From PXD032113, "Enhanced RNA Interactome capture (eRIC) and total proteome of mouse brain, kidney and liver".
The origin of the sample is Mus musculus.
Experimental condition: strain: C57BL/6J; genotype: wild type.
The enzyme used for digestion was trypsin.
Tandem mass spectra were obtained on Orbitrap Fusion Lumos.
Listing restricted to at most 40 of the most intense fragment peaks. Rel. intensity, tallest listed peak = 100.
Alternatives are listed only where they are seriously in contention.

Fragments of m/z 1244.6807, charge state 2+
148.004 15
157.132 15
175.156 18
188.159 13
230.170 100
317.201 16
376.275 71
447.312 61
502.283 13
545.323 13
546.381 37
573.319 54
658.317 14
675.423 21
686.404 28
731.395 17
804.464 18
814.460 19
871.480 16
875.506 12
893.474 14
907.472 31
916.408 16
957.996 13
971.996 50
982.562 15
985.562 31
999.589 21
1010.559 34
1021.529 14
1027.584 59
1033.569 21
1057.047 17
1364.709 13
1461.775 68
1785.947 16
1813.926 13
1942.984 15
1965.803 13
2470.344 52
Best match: (+229.16)-SQGAIQGRPPYAASAEEVAK(+229.16) (0.99)
Formula: C103[13C]8H180N28[15N]2O34
Bonds covered: 14 of 19
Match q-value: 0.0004
From protein: Constitutive coactivator of PPAR-gamma-like protein 1 (FAM120A, Q6A0A9)
Residues: 1008-1027
Neutral mass: 2487.347 Da
Residues the ladder does not order: Q2-G3, P9-A12, A13-S14
Fragment matches:
230.17: whole tag
317.20: b1
376.28: y1
447.31: y2
502.28: b3
545.32: a4
546.38: y3
573.32: b4
675.42: y4
686.40: b5
731.40: y12++
804.46: y5
814.46: b6
871.48: b7
875.51: y6
893.47: y15-NH3++
907.47: b16++
972.00: b17++
999.59: a8
1010.56: b8-NH3
1021.53: b18++
1027.58: b8
1033.57: y8
1057.05: b19++
1461.78: y12
1785.95: y15-NH3
1813.93: b16
1942.98: b17